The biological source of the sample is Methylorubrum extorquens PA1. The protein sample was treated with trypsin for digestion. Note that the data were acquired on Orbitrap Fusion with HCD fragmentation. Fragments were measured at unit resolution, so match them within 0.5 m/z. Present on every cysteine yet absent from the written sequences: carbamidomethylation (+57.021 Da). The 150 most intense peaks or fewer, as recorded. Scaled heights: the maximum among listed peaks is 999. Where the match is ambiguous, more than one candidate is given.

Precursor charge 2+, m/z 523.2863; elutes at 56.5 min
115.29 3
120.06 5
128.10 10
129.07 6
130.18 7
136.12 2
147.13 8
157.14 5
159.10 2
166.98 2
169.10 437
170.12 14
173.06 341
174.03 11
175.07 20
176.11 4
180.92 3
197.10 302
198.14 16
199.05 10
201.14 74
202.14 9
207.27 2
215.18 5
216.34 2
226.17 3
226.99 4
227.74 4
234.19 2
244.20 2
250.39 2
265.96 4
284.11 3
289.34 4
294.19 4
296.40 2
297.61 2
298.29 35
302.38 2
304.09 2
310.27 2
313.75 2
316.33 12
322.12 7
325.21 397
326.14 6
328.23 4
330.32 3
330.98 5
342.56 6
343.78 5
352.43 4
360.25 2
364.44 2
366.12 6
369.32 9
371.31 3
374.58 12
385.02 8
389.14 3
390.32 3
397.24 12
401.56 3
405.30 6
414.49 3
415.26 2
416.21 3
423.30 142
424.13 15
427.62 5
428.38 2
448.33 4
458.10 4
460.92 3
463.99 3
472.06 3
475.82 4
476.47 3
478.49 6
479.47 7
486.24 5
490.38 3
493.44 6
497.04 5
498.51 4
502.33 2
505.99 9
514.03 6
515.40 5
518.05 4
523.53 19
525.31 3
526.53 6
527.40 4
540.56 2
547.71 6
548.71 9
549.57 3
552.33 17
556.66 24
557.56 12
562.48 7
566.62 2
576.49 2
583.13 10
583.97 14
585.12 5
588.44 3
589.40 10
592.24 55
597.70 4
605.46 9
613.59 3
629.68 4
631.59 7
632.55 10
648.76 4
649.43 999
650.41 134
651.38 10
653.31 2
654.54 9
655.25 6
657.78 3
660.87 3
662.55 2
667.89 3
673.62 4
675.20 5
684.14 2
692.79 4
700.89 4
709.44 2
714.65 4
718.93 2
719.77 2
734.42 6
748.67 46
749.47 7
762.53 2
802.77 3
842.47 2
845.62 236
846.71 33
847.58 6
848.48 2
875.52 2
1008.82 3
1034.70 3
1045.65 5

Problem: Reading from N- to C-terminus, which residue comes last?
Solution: Arginine, R.

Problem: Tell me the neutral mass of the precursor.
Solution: 1044.558 Da [(m/z − 1.00728) × 2].

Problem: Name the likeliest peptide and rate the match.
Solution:
- SLPVPETFR [secure, 99%]

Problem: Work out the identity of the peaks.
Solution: a2 (173.06), y1 (175.07), b2 (201.14), b3 (298.29), y5++ (325.21), y3 (423.30), y3 iso1 (424.13), y5 (649.43), y5 iso1 (650.41), y6 (748.67), y6 iso1 (749.47), y7 (845.62), y7 iso1 (846.71)

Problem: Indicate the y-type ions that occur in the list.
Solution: y1, y3, y5, y6 and y7.

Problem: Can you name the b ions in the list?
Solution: b2 and b3.

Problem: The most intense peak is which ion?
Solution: The annotation at m/z 649.43 is y5, which stands for the last 5 residues (PETFR), charge 1+.